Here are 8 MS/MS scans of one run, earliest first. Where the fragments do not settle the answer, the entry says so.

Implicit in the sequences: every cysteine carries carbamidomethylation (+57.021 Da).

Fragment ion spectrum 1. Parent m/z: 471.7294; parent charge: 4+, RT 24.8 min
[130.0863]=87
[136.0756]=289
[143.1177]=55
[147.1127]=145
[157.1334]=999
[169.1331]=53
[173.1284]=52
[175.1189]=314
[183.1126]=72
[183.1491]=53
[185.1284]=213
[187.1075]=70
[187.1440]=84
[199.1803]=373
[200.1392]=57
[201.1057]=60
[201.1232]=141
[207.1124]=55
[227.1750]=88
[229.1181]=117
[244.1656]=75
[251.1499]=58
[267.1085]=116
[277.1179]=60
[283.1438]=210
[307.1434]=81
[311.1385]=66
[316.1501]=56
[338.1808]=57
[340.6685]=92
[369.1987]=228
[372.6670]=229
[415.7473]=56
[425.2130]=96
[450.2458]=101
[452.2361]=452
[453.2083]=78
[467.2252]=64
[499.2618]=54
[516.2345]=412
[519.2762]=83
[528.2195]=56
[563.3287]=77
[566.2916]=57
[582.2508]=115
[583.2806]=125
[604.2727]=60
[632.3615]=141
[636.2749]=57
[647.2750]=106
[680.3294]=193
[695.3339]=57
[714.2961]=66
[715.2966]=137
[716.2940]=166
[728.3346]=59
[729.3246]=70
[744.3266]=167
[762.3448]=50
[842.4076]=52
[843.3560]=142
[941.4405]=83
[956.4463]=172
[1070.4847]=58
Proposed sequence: N(deam)IIASLHEFNPMM(ox)GHR, very likely, 85%
Matched intensity: 36%
Backbone bonds with an ion: 7 of 15
Neutral mass: 1882.888 Da
Assignments: y4-CH4SO = 452.2361 | y4 = 516.2345 | y1 = 175.1189 | y6++ = 372.6670 | y3 = 369.1987 | y6-CH4SO = 680.3294 | y6 = 744.3266 | a2 = 201.1232 | y5-CH4SO = 583.2806 | b2 = 229.1181 | y5 = 647.2750 | y6-CH4SO++ = 340.6685 | y8-CH4SO = 941.4405 | prec-H2O++++ = 467.2252 | y10-CH4SO++ = 604.2727 | y9-CH4SO = 1070.4847 | internal SLH = 338.1808 | y10++ = 636.2749 | internal HEFN = 528.2195

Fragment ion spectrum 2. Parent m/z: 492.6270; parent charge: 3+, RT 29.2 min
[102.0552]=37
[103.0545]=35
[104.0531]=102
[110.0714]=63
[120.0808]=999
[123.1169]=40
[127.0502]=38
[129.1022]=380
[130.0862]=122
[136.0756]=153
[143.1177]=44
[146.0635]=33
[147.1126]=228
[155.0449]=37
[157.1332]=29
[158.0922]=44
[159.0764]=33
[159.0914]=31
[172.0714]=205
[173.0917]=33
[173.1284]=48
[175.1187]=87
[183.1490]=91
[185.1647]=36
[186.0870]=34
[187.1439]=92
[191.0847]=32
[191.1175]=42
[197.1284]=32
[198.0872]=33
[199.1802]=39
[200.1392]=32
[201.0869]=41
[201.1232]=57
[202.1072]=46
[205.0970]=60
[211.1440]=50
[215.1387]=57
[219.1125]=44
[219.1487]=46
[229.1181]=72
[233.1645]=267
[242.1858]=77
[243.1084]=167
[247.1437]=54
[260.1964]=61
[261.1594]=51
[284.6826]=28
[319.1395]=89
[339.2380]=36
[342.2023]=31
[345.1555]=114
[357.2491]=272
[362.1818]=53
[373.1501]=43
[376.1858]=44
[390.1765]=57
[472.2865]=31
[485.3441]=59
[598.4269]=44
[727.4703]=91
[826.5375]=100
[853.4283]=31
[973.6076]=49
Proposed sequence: not identified
Neutral mass: 1474.859 Da

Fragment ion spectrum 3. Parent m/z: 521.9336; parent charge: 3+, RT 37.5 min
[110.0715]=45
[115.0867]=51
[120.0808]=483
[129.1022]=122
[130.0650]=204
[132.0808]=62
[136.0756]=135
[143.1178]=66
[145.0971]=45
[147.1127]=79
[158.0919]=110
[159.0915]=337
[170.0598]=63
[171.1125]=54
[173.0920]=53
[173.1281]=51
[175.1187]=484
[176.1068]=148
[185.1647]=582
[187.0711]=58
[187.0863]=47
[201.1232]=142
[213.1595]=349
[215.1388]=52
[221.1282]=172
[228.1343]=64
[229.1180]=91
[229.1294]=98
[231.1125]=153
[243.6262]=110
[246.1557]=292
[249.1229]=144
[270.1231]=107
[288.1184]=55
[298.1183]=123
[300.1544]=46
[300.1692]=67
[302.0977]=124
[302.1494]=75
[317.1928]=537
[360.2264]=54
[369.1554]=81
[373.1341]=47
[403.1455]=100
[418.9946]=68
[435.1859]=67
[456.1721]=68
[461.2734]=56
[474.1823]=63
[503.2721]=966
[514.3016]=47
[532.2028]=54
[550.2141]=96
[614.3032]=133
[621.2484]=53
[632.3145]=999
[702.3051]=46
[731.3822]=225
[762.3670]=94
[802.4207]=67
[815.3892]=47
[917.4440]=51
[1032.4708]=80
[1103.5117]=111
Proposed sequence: none found
Neutral mass: 1562.779 Da

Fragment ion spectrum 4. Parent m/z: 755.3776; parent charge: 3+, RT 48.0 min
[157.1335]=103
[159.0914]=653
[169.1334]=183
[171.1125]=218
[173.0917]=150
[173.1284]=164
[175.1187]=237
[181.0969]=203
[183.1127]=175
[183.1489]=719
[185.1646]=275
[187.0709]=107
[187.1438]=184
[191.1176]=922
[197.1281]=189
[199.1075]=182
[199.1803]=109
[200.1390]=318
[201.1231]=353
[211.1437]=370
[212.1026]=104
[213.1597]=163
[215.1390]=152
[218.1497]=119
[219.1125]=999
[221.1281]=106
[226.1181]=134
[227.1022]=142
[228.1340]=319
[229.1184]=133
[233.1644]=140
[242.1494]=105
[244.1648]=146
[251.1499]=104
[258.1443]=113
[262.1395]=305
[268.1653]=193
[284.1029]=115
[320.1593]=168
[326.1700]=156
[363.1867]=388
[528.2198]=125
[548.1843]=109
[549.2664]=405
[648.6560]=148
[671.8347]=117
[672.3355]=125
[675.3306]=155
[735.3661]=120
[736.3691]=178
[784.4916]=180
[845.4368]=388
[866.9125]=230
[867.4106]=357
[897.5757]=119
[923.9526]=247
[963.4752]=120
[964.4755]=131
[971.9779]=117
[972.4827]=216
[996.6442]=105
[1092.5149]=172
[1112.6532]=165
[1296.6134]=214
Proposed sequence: FATPIFDGAHLEDLSVWTDK picked at isotope +2, near certain, 99%
Matched intensity: 41%
Backbone bonds with an ion: 10 of 19
Neutral mass: 2263.111 Da (M+2 peak)
Assignments: b2 = 219.1125 | a2 = 191.1176 | immonium W = 159.0914 | y4 = 549.2664 | y3 = 363.1867 | y15++ 13C = 867.4106 | y2 = 262.1395 | y15++ = 866.9125 | y17++ 13C = 972.4827 | y6 13C = 736.3691 | y9 = 1092.5149 | b3 = 320.1593 | y3-H2O++ = 173.0917 | y8 13C = 964.4755 | y11++ 13C = 672.3355 | y6 = 735.3661 | y8 = 963.4752 | y17++ = 971.9779 | y11++ = 671.8347

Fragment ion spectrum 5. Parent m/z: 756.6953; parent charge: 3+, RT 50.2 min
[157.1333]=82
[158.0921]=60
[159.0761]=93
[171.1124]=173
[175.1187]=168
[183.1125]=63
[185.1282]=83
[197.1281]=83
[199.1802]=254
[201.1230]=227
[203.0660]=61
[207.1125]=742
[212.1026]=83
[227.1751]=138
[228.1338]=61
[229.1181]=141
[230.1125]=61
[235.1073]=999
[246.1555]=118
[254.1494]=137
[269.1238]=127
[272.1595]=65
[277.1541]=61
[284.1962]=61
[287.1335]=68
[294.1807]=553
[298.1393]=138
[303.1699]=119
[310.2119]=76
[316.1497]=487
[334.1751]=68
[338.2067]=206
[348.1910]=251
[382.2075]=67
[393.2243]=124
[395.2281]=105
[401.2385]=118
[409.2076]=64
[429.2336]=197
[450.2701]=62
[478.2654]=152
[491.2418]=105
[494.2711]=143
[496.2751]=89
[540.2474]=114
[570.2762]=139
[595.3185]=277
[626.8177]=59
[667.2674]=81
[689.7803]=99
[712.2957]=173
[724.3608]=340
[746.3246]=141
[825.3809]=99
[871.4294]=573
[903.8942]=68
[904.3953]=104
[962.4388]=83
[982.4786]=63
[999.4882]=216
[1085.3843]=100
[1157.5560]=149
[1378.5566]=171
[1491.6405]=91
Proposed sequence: YAILSDILGDEDHLGDMDFK picked at isotope +1, near certain, 99%
Matched intensity: 45%
Backbone bonds with an ion: 11 of 19
Neutral mass: 2267.064 Da (M+1 peak)
Assignments: b2 = 235.1073 | a2 = 207.1125 | y2 = 294.1807 | internal LSD = 316.1497 | b3 = 348.1910 | internal ILSD = 429.2336 | y6 = 712.2957 | y12 = 1378.5566 | y13++ = 746.3246 | internal LSD-H2O = 298.1393 | y4 = 540.2474 | y16++ 13C = 904.3953 | y12++ = 689.7803 | y7 = 825.3809 | y13 = 1491.6405 | y8 = 962.4388 | y16++ = 903.8942 | y3 = 409.2076 | y2-NH3 = 277.1541 | internal ILG = 284.1962

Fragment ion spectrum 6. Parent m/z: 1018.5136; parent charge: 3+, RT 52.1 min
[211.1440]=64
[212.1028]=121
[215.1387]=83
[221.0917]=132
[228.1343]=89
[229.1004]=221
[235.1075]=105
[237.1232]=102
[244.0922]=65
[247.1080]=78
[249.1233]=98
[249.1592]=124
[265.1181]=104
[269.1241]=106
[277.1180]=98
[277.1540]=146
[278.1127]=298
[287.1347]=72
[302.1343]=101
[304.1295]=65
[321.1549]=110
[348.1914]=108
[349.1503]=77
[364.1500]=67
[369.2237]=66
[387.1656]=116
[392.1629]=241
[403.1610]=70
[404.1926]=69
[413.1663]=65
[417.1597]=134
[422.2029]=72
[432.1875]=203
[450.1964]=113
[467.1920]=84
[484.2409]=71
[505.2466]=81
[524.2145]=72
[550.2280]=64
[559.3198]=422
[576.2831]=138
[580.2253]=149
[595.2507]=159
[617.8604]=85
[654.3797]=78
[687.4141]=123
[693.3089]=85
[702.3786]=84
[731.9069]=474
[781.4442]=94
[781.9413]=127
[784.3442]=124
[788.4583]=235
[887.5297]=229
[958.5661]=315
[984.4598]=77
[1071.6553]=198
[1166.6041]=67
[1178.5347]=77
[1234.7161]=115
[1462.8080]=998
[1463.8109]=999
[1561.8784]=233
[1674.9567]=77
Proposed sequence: YGGATYW(ox)DTEAFIVPMYLAVTKPSVTR picked at isotope +1, near certain, 99%
Matched intensity: 77%
Backbone bonds with an ion: 14 of 26
Neutral mass: 3052.519 Da (M+1 peak)
Assignments: y13 13C = 1463.8109 | y13 = 1462.8080 | y13++ = 731.9069 | y5 = 559.3198 | y9 = 958.5661 | b3 = 278.1127 | internal PMY = 392.1629 | y7 = 788.4583 | y14 = 1561.8784 | y8 = 887.5297 | internal PM = 229.1004 | b5-H2O = 432.1875 | y10 = 1071.6553 | b6-H2O = 595.2507 | internal YL = 277.1540 | internal PMYLA = 576.2831 | internal DTEA = 417.1597 | b2 = 221.0917 | y14++ 13C = 781.9413 | internal YL-CO = 249.1592 | y6 = 687.4141 | y11 = 1234.7161 | b5 = 450.1964 | a4 = 321.1549 | internal YLA = 348.1914 | internal TY = 265.1181 | internal TY-CO = 237.1232 | internal TEA = 302.1343 | y14++ = 781.4442 | y11++ = 617.8604 | internal TYW(ox) = 467.1920 | internal PMYL = 505.2466 | internal TY-H2O = 247.1080 | y15 = 1674.9567 | b4 = 349.1503 | a5 = 422.2029 | internal GGAT = 287.1347

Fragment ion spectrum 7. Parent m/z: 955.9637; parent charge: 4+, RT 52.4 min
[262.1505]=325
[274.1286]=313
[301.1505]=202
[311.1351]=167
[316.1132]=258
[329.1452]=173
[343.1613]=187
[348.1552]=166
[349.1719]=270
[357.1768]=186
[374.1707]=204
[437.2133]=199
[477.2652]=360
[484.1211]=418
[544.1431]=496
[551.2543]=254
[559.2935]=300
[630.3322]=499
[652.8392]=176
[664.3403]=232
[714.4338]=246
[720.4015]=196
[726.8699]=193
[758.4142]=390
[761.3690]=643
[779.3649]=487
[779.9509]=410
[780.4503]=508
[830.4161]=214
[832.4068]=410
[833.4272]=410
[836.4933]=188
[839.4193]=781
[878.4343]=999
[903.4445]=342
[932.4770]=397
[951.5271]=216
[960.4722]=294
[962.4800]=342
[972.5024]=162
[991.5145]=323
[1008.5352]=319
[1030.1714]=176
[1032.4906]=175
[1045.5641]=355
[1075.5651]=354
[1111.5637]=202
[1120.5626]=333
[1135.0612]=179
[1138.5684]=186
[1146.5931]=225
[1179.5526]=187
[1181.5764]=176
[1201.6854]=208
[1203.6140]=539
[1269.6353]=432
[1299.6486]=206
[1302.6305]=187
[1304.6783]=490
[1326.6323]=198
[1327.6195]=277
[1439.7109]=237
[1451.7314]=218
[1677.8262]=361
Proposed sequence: SLGEEESQVFEAHLMILNDPEFTGAIENEIKDSK picked at isotope +1, likely, 75% or SLGEEESQ(deam)VFEAHLMILNDPEFTGAIENEIKDSK, long shot, 10% or SLGEEESQVFEAHLMILN(deam)DPEFTGAIENEIKDSK, long shot, 5%
Neutral mass: 3819.826 Da (M+1 peak)
Assignments for the leading candidate: y15++ = 839.4193 | y11 = 1203.6140 | y12 = 1304.6783 | y7 = 833.4272 | y15 = 1677.8262 | y4 = 477.2652 | y9 = 1075.5651 | y8 = 962.4800 | y3 = 349.1719 | internal GEE = 316.1132 | y10 = 1146.5931 | y13 = 1451.7314 | y15-H2O++ = 830.4161 | internal PEF = 374.1707 | internal LND = 343.1613 | internal IEN = 357.1768 | y27+++ = 1030.1714 | y12++ = 652.8392 | internal FEA = 348.1552

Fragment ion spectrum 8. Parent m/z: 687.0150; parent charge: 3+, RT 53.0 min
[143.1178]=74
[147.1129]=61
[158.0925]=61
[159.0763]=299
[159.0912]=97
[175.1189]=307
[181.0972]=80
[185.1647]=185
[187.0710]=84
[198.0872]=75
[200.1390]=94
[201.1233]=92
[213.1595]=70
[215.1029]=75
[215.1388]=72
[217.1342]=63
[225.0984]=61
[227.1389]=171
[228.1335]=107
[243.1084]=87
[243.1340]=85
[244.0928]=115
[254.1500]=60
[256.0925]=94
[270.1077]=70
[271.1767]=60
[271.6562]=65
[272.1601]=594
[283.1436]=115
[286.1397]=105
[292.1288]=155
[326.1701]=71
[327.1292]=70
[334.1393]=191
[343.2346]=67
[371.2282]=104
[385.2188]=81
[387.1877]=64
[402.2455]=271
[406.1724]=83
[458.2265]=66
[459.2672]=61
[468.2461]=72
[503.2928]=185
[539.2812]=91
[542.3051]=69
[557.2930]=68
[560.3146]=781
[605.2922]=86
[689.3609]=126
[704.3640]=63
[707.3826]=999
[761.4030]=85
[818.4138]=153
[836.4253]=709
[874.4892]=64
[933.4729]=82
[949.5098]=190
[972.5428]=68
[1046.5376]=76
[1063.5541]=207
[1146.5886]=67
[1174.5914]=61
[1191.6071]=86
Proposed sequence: SALVDAFYQNLEFGTGGLR picked at isotope +1, near certain, 99%
Matched intensity: 77%
Backbone bonds with an ion: 14 of 18
Neutral mass: 2058.023 Da (M+1 peak)
Assignments: y7 = 707.3826 | y6 = 560.3146 | y8 = 836.4253 | b3 = 272.1601 | y1 = 175.1189 | b2 = 159.0763 | y4 = 402.2455 | y10 = 1063.5541 | internal DAF = 334.1393 | y9 = 949.5098 | y5 = 503.2928 | internal LV-CO = 185.1647 | internal YQ = 292.1288 | y8-H2O = 818.4138 | internal NL = 228.1335 | internal VDA = 286.1397 | b4 = 371.2282 | internal NL-CO = 200.1390 | b6-H2O = 539.2812 | internal QN = 243.1084 | y11 = 1191.6071 | internal LE = 243.1340 | internal DA = 187.0710 | internal YQN = 406.1724 | y4-NH3 = 385.2188 | internal VD = 215.1029 | internal LE-CO = 215.1388 | b5-H2O = 468.2461 | internal LV = 213.1595 | y6-H2O = 542.3051 | b6 = 557.2930 | a4 = 343.2346 | y6-H2O++ = 271.6562 | b7 = 704.3640 | y11-NH3 = 1174.5914 | y1-NH3 = 158.0925 | y2-NH3 = 271.1767 | b3-H2O = 254.1500

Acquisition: The proteins underwent trypsin digestion. Acquisition details: instrument Q Exactive, fragmentation HCD.